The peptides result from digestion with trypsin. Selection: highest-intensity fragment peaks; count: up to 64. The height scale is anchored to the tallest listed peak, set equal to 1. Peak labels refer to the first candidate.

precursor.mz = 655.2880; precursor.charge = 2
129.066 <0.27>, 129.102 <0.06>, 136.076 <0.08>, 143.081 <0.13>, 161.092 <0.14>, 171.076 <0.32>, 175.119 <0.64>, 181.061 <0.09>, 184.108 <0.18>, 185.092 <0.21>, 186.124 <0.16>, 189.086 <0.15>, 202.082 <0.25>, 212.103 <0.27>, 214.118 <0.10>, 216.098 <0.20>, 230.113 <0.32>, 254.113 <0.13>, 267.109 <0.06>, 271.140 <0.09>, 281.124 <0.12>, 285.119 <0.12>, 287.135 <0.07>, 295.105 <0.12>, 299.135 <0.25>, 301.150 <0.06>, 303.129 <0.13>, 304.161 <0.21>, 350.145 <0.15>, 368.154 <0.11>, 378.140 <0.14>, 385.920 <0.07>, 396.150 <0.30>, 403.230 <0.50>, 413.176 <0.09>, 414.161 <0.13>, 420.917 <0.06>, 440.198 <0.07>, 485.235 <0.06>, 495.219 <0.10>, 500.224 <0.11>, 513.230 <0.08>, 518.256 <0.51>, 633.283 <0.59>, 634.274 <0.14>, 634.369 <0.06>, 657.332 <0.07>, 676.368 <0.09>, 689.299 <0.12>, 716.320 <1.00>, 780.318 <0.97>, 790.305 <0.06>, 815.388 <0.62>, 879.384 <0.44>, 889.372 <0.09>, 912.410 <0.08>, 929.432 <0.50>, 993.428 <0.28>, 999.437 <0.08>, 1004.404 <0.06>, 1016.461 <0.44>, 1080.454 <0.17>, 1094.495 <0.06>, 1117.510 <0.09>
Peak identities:
129.066	b2
161.092	TS-28 internal
171.076	TS-18 internal
175.119	y1
186.124	NV-28 internal
189.086	TS internal
202.082	SN internal
212.103	b3-18
214.118	NV internal
230.113	b3
285.119	TSN-18 internal
287.135	y2-17
299.135	b4-18
301.150	SNV internal
303.129	TSN internal
304.161	y2
403.230	y3
413.176	b5-18
414.161	b5-17
440.198	y7^2
513.230	b6-17
518.256	y4
633.283	y5
716.320	y6-64
780.318	y6
815.388	y7-64
879.384	y7
929.432	y8-64
993.428	y8
1016.461	y9-64
1080.454	y9
1117.510	y10-64
Putative peptide: GATSNVM[Oxidation]DDVER
Est. probability: 99%
Modifications: oxidation on M7
Explained intensity: 74%
Cleavages seen: 10 of 11
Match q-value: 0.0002
Protein: CCT-theta (PTSG_12673, F2UHS5)
Location: 381-392
Protein's organism: Salpingoeca rosetta
Observed mass: 1308.561 Da
Stretches of unproven order: G1-A2